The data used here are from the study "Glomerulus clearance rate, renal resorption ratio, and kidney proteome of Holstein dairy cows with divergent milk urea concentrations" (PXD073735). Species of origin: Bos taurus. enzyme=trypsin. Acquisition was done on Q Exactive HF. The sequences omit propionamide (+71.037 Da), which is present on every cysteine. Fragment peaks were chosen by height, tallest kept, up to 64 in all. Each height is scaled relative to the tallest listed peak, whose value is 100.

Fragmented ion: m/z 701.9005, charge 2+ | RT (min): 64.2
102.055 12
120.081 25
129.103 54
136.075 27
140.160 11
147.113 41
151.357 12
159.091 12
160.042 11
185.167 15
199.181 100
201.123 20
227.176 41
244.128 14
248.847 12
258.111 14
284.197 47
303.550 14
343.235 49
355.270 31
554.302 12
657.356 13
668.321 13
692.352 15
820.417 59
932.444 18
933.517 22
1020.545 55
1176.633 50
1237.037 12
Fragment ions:
147.11	y1+
343.24	y3+
657.36	y6+
820.42	y7+
933.52	y8+
1020.55	y9+
1176.63	y11+
227.18	b2+
284.20	b3+
129.10	y1-H2O+
199.18	a2+
201.12	SL internal
244.13	GVS internal
258.11	EQ internal
102.06	imm. E
136.08	imm. Y
ID: LLGVSLYGEQPVK - 99%
Modifications: none; Monoisotopic mass: 1401.7868 Da; Intensity explained: 74%; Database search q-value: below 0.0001; From protein: Mitochondrial intermediate peptidase (MIPEP, A0AAA9SQY1); Residues: 542-554; Organism: Bos taurus; Neutral mass: 1401.786 Da; Order taken from the database: G8-Q10, P11-V12